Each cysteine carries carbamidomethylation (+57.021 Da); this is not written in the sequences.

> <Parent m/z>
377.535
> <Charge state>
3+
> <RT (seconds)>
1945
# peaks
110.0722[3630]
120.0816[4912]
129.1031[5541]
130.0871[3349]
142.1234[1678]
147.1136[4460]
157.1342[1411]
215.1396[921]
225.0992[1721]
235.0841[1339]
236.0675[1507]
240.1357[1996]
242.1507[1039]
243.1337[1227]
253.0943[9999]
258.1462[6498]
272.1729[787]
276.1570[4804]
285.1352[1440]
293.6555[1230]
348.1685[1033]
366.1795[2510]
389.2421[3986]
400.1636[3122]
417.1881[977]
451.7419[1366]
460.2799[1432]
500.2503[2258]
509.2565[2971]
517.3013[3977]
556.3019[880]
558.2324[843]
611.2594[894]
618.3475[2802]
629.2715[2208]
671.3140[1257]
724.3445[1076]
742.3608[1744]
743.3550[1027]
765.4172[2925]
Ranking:
1. LDHFTGAIEK, probability 0.99
Mods: none
Share of listed intensity explained: 83%
Bond coverage: 9 of 9
Order taken from the database: none
Explained peaks:
int(DH) 253.09
y2-H2O 258.15
y1-H2O 129.10
imm. F 120.08
y2 276.16
y1 147.11
y3 389.24
y5 517.30
imm. H 110.07
y1-NH3 130.09
int(DHF) 400.16
y9++ 509.26
y7 765.42
y6 618.35
b3 366.18
y9-H2O++ 500.25
b7 742.36
int(DH-CO) 225.10
int(HF) 285.14
y4 460.28
y8++ 451.74
b6 671.31
int(IE) 243.13
b7-H2O 724.34
int(GAI) 242.15
b3-H2O 348.17
int(IE-CO) 215.14

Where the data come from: In terms of species, the sample is from Homo sapiens. Digestion protease: trypsin. Fragmentation by HCD.